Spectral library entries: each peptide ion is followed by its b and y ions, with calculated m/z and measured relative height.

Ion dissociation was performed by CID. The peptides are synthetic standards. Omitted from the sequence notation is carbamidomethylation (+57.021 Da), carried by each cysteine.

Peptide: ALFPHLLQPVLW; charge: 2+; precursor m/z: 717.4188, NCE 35
205.097 <2> <y1>
318.181 <31> <y2>
332.197 <2> <b3>
460.771 <1> <b8²⁺>
509.298 <3> <b9²⁺>
514.302 <71> <y4>
551.824 <5> <y9²⁺>
558.832 <41> <b10²⁺>
566.309 <2> <b5>
615.374 <100> <b11²⁺>
625.358 <18> <y10²⁺>
642.361 <9> <y5>
679.393 <3> <b6>
755.445 <1> <y6>
792.477 <11> <b7>
920.535 <82> <b8>
1102.641 <6> <y9>
1116.656 <48> <b10>
1229.740 <20> <b11>
1249.709 <2> <y10>

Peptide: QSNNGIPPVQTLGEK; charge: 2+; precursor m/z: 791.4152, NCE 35
436.248 <1> <y8²⁺>
446.261 <2> <y4>
484.774 <3> <y9²⁺>
501.205 <2> <b5>
541.316 <2> <y10²⁺>
547.309 <3> <y5>
569.827 <2> <y11²⁺>
614.289 <13> <b6>
626.848 <3> <y12²⁺>
675.367 <2> <y6>
683.870 <4> <y13²⁺>
711.342 <2> <b7>
727.386 <13> <y14²⁺>
774.436 <11> <y7>
808.395 <2> <b8>
871.488 <2> <y8>
907.463 <2> <b9>
968.541 <100> <y9>
1081.625 <2> <y10>
1138.647 <2> <y11>
1249.654 <1> <b12>
1252.690 <1> <y12>
1435.718 <2> <b14>
1453.765 <1> <y14>

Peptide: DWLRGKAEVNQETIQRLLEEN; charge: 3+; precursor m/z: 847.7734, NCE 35
302.114 <1> <b2>
391.146 <3> <y3>
478.751 <1> <b8²⁺>
504.230 <3> <y4>
528.285 <6> <b9²⁺>
571.299 <6> <b4>
585.307 <3> <b10²⁺>
617.314 <3> <y5>
628.320 <3> <b5>
649.336 <6> <b11²⁺>
713.857 <11> <b12²⁺>
756.415 <1> <b6>
764.381 <8> <b13²⁺>
773.415 <14> <y6>
793.413 <1> <y13²⁺>
820.923 <10> <b14²⁺>
827.452 <6> <b7>
884.952 <14> <b15²⁺>
901.474 <11> <y7>
956.495 <6> <b8>
957.500 <4> <y16²⁺>
963.003 <22> <b16²⁺>
986.011 <1> <y17²⁺>
1014.558 <8> <y8>
1019.545 <36> <b17²⁺>
1055.563 <8> <b9>
1064.061 <3> <y18²⁺>
1076.087 <100> <b18²⁺>
1115.605 <12> <y9>
1140.608 <56> <b19²⁺>
1169.606 <4> <b10>
1205.130 <18> <b20²⁺>
1244.648 <7> <y10>

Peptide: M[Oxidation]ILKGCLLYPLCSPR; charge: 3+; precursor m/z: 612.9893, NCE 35
261.127 <1> <b2>
359.204 <3> <y3>
365.189 <48> <y6²⁺>
374.211 <3> <b3>
416.725 <6> <b7²⁺>
446.721 <31> <y7²⁺>
473.267 <19> <b8²⁺>
502.306 <3> <b4>
503.263 <2> <y8²⁺>
519.234 <10> <y4>
554.798 <84> <b9²⁺>
559.327 <2> <b5>
559.805 <2> <y9²⁺>
603.325 <14> <b10²⁺>
632.318 <5> <y5>
659.867 <4> <b11²⁺>
719.358 <1> <b6>
729.371 <100> <y6>
739.882 <2> <b12²⁺>
783.398 <2> <b13²⁺>
788.921 <4> <y13²⁺>
832.442 <10> <b7>
892.435 <20> <y7>
945.526 <28> <b8>
1108.589 <20> <b9>

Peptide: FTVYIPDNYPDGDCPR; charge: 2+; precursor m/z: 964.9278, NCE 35
432.202 <2> <y3>
511.255 <5> <b4>
604.251 <3> <y5>
624.339 <11> <b5>
653.262 <9> <y11²⁺>
709.804 <5> <y12²⁺>
791.336 <4> <y13²⁺>
816.331 <15> <y7>
840.870 <2> <y14²⁺>
950.462 <1> <b8>
979.394 <3> <y8>
1093.437 <3> <y9>
1113.525 <5> <b9>
1305.516 <100> <y11>
1418.600 <5> <y12>
1497.653 <1> <b13>
1581.664 <2> <y13>

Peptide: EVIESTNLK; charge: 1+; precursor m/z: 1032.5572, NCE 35
342.202 <5> <b3>
374.240 <22> <y3>
471.245 <16> <b4>
475.287 <31> <y4>
558.277 <9> <b5>
562.320 <100> <y5>
659.325 <4> <b6>
691.362 <63> <y6>
773.368 <23> <b7>
804.446 <58> <y7>
886.452 <63> <b8>
903.515 <16> <y8>

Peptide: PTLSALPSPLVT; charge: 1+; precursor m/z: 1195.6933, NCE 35
429.271 <12> <y4>
470.261 <3> <b5>
583.345 <22> <b6>
613.356 <76> <y6>
680.398 <4> <b7>
726.440 <16> <y7>
767.430 <19> <b8>
797.477 <2> <y8>
864.483 <2> <b9>
884.509 <3> <y9>
977.567 <21> <b10>
997.593 <4> <y10>
1076.635 <100> <b11>

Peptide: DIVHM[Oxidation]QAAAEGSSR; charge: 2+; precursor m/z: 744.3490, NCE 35
406.204 <24> <y4>
465.246 <19> <b4>
512.230 <5> <y10²⁺>
535.247 <14> <y5>
580.759 <100> <y11²⁺>
606.284 <24> <y6>
612.281 <14> <b5>
613.777 <3> <b12²⁺>
630.294 <24> <y12²⁺>
677.321 <32> <y7>
686.836 <19> <y13²⁺>
748.358 <14> <y8>
811.377 <11> <b7>
876.417 <49> <y9>
882.414 <11> <b8>
953.451 <8> <b9>
1023.452 <46> <y10>
1082.494 <14> <b10>
1160.511 <16> <y11>

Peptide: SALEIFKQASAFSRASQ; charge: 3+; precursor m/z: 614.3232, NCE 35
234.108 <7> <y2>
272.160 <2> <b3>
305.146 <3> <y3>
348.177 <7> <y6²⁺>
383.696 <3> <y7²⁺>
401.203 <4> <b4>
427.212 <3> <y8²⁺>
459.258 <4> <b8²⁺>
461.247 <12> <y4>
462.730 <3> <y9²⁺>
494.777 <10> <b9²⁺>
514.287 <4> <b5>
526.760 <1> <y10²⁺>
538.293 <19> <b10²⁺>
548.279 <26> <y5>
573.811 <15> <b11²⁺>
590.807 <2> <y11²⁺>
647.346 <9> <b12²⁺>
661.356 <4> <b6>
664.341 <11> <y12²⁺>
690.862 <8> <b13²⁺>
695.347 <46> <y6>
720.883 <8> <y13²⁺>
766.384 <13> <y7>
768.912 <15> <b14²⁺>
785.405 <5> <y14²⁺>
789.451 <2> <b7>
804.431 <75> <b15²⁺>
841.947 <5> <y15²⁺>
847.947 <100> <b16²⁺>
853.416 <8> <y8>
917.509 <3> <b8>
988.546 <3> <b9>
1075.578 <3> <b10>
1146.615 <5> <b11>

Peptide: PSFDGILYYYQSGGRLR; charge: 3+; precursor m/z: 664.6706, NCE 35
447.187 <7> <b4>
468.754 <1> <y8²⁺>
550.286 <2> <y9²⁺>
617.293 <3> <b6>
631.817 <11> <y10²⁺>
688.359 <24> <y11²⁺>
730.377 <1> <b7>
744.902 <6> <y12²⁺>
773.438 <23> <y7>
830.926 <31> <y14²⁺>
904.460 <100> <y15²⁺>
909.446 <1> <b16²⁺>
947.976 <76> <y16²⁺>

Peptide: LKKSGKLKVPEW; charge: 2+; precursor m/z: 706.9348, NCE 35
242.186 <6> <b2>
334.140 <2> <y2>
370.281 <3> <b3>
431.193 <59> <y3>
457.313 <3> <b4>
491.842 <2> <b9²⁺>
514.335 <4> <b5>
522.298 <2> <y9²⁺>
530.261 <13> <y4>
540.369 <4> <b10²⁺>
586.345 <28> <y10²⁺>
604.890 <48> <b11²⁺>
642.430 <11> <b6>
650.393 <10> <y11²⁺>
658.356 <8> <y5>
755.514 <8> <b7>
771.440 <8> <y6>
883.609 <19> <b8>
899.535 <3> <y7>
956.556 <10> <y8>
982.677 <100> <b9>
1043.588 <24> <y9>
1079.730 <2> <b10>
1171.683 <20> <y10>
1208.772 <2> <b11>

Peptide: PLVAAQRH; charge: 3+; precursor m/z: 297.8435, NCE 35
156.077 <29> <y1>
211.144 <29> <b2>
220.622 <12> <y3²⁺>
256.140 <18> <y4²⁺>
291.659 <24> <y5²⁺>
312.178 <6> <y2>
341.193 <100> <y6²⁺>
368.727 <29> <b7²⁺>
381.250 <12> <b4>
397.735 <82> <y7²⁺>
440.236 <12> <y3>
511.274 <18> <y4>
582.311 <6> <y5>